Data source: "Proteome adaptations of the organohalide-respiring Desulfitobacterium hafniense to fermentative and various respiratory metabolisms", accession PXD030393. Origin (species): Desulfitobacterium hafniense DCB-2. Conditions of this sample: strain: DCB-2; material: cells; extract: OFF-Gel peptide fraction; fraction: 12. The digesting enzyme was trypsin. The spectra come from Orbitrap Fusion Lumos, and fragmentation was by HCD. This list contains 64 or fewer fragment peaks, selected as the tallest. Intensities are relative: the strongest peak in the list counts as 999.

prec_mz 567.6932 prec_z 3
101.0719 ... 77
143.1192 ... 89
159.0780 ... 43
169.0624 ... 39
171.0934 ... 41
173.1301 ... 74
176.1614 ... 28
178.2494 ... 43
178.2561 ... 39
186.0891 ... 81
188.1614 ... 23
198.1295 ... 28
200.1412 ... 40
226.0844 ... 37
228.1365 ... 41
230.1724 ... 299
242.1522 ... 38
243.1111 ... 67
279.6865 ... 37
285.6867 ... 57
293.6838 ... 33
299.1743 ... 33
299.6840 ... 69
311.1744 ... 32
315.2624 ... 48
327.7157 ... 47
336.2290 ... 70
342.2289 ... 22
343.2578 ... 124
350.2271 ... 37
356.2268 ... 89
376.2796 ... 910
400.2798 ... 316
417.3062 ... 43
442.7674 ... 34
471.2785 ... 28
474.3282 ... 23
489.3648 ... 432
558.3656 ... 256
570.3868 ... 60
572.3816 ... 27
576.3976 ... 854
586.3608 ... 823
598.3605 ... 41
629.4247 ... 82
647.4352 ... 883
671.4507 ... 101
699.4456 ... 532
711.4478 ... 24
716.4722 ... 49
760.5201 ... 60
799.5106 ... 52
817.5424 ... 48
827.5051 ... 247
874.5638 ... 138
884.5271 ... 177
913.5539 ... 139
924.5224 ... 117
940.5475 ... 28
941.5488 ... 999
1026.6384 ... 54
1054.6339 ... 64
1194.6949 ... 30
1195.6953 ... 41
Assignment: [TMT6plex]-LGWLQGGIASLK[TMT6plex] (99%)
Chemical formula: C74[13C]8H135N17[15N]2O19 | Share of listed intensity explained: 86% | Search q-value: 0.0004 | Protein: 60 kDa chaperonin (Dhaf_0740, B8FW18) | Location: 367-378 | Species: Desulfitobacterium hafniense
Peaks accounted for:
101.0719 ... 77 [immonium Q]
143.1192 ... 89 [n/a]
159.0780 ... 43 [AS internal]
169.0624 ... 39 [n/a]
171.0934 ... 41 [n/a]
173.1301 ... 74 [n/a]
176.1614 ... 28 [n/a]
178.2494 ... 43 [n/a]
178.2561 ... 39 [n/a]
186.0891 ... 81 [QG internal]
188.1614 ... 23 [n/a]
198.1295 ... 28 [n/a]
200.1412 ... 40 [n/a]
226.0844 ... 37 [n/a]
228.1365 ... 41 [GGI internal]
230.1724 ... 299 [cleaved tag]
242.1522 ... 38 [LQ internal]
243.1111 ... 67 [QGG internal]
279.6865 ... 37 [n/a]
285.6867 ... 57 [n/a]
293.6838 ... 33 [n/a]
299.1743 ... 33 [LQG internal]
299.6840 ... 69 [n/a]
311.1744 ... 32 [n/a]
315.2624 ... 48 [a1]
327.7157 ... 47 [n/a]
336.2290 ... 70 [n/a]
342.2289 ... 22 [n/a]
343.2578 ... 124 [b1]
350.2271 ... 37 [n/a]
356.2268 ... 89 [n/a]
376.2796 ... 910 [y1]
400.2798 ... 316 [b2]
417.3062 ... 43 [n/a]
442.7674 ... 34 [n/a]
471.2785 ... 28 [n/a]
474.3282 ... 23 [n/a]
489.3648 ... 432 [y2]
558.3656 ... 256 [a3]
570.3868 ... 60 [n/a]
572.3816 ... 27 [n/a]
576.3976 ... 854 [y3]
586.3608 ... 823 [b3]
598.3605 ... 41 [n/a]
629.4247 ... 82 [y4-H2O]
647.4352 ... 883 [y4]
671.4507 ... 101 [a4]
699.4456 ... 532 [b4]
711.4478 ... 24 [n/a]
716.4722 ... 49 [n/a]
760.5201 ... 60 [y5]
799.5106 ... 52 [a5]
817.5424 ... 48 [y6]
827.5051 ... 247 [b5]
874.5638 ... 138 [y7]
884.5271 ... 177 [b6]
913.5539 ... 139 [a7]
924.5224 ... 117 [b7-NH3]
940.5475 ... 28 [n/a]
941.5488 ... 999 [b7]
1026.6384 ... 54 [a8]
1054.6339 ... 64 [b8]
1194.6949 ... 30 [b10-H2O]
1195.6953 ... 41 [b10-H2O isotope]